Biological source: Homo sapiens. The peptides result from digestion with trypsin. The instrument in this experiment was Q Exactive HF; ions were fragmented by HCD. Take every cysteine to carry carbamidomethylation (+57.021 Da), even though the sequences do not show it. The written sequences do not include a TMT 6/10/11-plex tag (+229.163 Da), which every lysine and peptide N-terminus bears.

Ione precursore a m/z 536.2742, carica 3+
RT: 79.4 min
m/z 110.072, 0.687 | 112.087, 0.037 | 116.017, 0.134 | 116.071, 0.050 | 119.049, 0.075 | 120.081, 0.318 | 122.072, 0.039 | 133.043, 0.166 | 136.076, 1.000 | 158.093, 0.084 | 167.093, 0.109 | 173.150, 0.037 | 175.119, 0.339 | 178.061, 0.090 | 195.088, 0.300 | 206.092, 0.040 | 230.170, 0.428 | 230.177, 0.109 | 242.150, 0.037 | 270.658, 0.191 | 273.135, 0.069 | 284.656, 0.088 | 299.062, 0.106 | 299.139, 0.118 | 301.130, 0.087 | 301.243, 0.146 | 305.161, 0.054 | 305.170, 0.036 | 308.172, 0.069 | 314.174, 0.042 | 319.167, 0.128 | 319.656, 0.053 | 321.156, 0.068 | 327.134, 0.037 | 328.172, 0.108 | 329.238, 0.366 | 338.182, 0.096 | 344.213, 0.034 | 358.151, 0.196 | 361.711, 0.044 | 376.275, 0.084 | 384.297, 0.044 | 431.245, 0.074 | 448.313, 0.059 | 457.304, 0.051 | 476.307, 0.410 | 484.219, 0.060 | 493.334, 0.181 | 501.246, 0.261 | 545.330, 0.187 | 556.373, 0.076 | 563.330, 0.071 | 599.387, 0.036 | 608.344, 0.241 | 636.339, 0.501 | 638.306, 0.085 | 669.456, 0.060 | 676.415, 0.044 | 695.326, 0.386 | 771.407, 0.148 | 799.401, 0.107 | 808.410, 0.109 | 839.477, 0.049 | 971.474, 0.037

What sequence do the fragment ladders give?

Charge 3+ and m/z 536.2742 put the neutral mass of the precursor at 1605.801 Da.

y ions in order from the C-terminus, measured from water plus a proton (19.018):
y1 175.119: +156.101 = R
y2 338.182: +163.063 = Y
y3 501.246: +163.064 = Y
y4 638.306: +137.060 = H
y5 695.326: +57.020 = G
y6 808.410: +113.084 = L/I
y7 971.474: +163.064 = Y
From the last y ion to the whole peptide (MH+): 635.33 = a gap that this step does not resolve

The b ions, taken from the N-terminus, build up from a proton (1.007):
b1 329.238: +328.231 = V with the terminal +229.16
b2 476.307: +147.069 = F
b3 636.339: +160.032 = C(+57.02)
b4 799.401: +163.062 = Y

The matched sequence, VFCYLGHYYR, has a theoretical mass of 1605.797 Da. The masses do not tell L from I, so that choice is not read from the ladders.

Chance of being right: 99%
Fragment annotation: 110.072 = imm. H, 112.087 = imm. R-NH3, 120.081 = imm. F, 133.043 = imm. C(cam), 136.076 = imm. Y, 158.093 = y1-NH3, 167.093 = int GH-CO, 175.119 = y1, 195.088 = int GH, 230.170 = tag ion, 273.135 = int HY-CO, 299.139 = int YY-CO, 301.130 = int HY, 301.243 = a1, 308.172 = int LGH, 319.656 = y4(2+), 321.156 = y2-NH3, 327.134 = int YY, 329.238 = b1, 338.182 = y2, 358.151 = int GHY, 448.313 = a2, 476.307 = b2, 484.219 = y3-NH3, 501.246 = y3, 608.344 = a3, 636.339 = b3, 638.306 = y4, 695.326 = y5, 771.407 = a4, 799.401 = b4, 808.410 = y6, 971.474 = y7